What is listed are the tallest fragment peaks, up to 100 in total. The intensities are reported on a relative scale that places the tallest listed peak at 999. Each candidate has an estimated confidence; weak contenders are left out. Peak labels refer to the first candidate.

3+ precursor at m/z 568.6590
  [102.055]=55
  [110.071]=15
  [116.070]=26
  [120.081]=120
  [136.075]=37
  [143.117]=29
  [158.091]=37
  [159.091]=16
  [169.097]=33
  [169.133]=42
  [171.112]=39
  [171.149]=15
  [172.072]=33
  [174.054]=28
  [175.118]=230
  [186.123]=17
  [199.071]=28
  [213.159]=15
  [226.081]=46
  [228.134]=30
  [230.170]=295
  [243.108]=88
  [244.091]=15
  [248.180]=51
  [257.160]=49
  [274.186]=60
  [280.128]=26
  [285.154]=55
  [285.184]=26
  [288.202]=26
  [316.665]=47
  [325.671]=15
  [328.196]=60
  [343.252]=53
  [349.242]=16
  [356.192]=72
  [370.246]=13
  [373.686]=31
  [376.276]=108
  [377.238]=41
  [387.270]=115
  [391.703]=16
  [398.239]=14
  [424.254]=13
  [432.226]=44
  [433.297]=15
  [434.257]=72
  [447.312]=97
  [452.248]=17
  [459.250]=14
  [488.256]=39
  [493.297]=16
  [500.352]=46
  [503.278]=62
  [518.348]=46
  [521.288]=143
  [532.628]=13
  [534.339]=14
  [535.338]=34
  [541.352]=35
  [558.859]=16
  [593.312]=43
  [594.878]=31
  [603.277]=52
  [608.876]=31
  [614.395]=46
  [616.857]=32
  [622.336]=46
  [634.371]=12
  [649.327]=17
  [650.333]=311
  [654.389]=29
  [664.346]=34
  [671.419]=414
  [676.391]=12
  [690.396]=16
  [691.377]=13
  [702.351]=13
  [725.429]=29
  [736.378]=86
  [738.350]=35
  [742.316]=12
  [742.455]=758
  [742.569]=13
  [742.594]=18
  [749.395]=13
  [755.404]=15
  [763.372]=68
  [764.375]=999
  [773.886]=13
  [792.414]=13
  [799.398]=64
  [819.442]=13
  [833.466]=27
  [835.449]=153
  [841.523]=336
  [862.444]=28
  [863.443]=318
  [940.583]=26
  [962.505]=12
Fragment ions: 102.055: immonium E | 120.081: immonium F | 143.117: int. VA-28 | 158.091: y1-17 | 171.112: int. VA | 172.072: int. GN | 175.118: y1 | 213.159: int. IV | 226.081: int. EN-18 | 228.134: int. NI | 230.170: tag ion | 243.108: int. AGN | 244.091: int. EN | 257.160: y2-17 | 274.186: y2 | 285.154: int. GNI | 349.242: a1 | 356.192: int. AGNI | 370.246: y3-17 | 377.238: b1 | 387.270: y3 | 398.239: int. GNII | 434.257: b2 | 493.297: a3 | 500.352: y4 | 503.278: b3-18 | 521.288: b3 | 614.395: y5 | 622.336: a4 | 650.333: b4 | 654.389: y6-17 | 671.419: y6 | 725.429: y7-17 | 736.378: a5 | 742.455: y7 | 764.375: b5 | 835.449: a6 | 841.523: y8 | 863.443: b6 | 940.583: y9 | 962.505: b7
ID: [TMT6plex]-FGSENVVAGNIIVR
Estimated confidence: 99%
Not ruled out: none found
Modifications: a TMT 6/10/11-plex tag on the N-terminus | Precursor error: -1.0 ppm | Matched intensity: 75% | From protein: Large ribosomal subunit protein bL27 (rpmA, A0A222EWE1) | Neutral mass: 1702.955 Da | Residues the ladder does not order: none

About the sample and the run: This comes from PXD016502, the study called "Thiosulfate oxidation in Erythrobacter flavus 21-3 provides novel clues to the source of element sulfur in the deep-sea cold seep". organism=Qipengyuania flava. The sample: strain: 21-3; genome: CP032228; material: cells; genotype: wild type; medium: 2216E marine broth in artificial seawater. Proteins were proteolysed with trypsin. Spectra were acquired by HCD fragmentation; the instrument was Q Exactive Plus.